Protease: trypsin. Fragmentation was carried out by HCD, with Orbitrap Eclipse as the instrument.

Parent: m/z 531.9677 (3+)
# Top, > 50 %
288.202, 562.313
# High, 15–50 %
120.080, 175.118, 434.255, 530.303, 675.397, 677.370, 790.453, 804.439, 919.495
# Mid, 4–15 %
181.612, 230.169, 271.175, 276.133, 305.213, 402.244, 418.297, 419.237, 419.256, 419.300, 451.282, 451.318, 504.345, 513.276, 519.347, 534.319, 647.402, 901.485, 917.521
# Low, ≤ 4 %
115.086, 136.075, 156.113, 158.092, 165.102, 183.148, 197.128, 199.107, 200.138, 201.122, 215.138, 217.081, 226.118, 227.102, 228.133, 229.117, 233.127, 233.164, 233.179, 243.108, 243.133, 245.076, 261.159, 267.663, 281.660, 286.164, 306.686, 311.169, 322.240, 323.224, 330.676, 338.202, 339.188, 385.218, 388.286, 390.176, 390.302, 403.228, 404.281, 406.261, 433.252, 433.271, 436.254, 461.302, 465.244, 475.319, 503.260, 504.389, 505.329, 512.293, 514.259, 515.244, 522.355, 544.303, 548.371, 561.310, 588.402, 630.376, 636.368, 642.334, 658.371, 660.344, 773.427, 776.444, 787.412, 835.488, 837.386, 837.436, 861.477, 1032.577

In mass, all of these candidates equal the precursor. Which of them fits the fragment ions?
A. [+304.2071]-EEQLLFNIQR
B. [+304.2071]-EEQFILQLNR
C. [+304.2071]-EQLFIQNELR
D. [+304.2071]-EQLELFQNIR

D

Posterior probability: 0.99
Fragment annotation: 120.08: immonium F; 158.09: y1-17; 175.12: y1; 200.14: internal-NI-28; 215.14: internal-LE-28; 228.13: internal-NI; 233.16: internal-LF-28; 243.11: internal-QN; 243.13: internal-LE; 261.16: internal-LF; 271.18: y2-17; 276.13: internal-FQ; 288.20: y2; 305.21: whole tag; 330.68: y5-17^2; 339.19: y5^2; 385.22: y3-17; 390.18: internal-FQN; 402.24: y3; 406.26: a1; 434.26: b1; 503.26: internal-LFQN; 512.29: y4-18; 513.28: y4-17; 530.30: y4; 534.32: a2; 544.30: b2-18; 562.31: b2; 647.40: a3; 658.37: b3-17; 660.34: y5-17; 675.40: b3; 677.37: y5; 773.43: y6-17; 776.44: a4; 787.41: b4-17; 790.45: y6; 804.44: b4; 901.49: y7-18; 917.52: b5; 919.50: y7; 1032.58: y8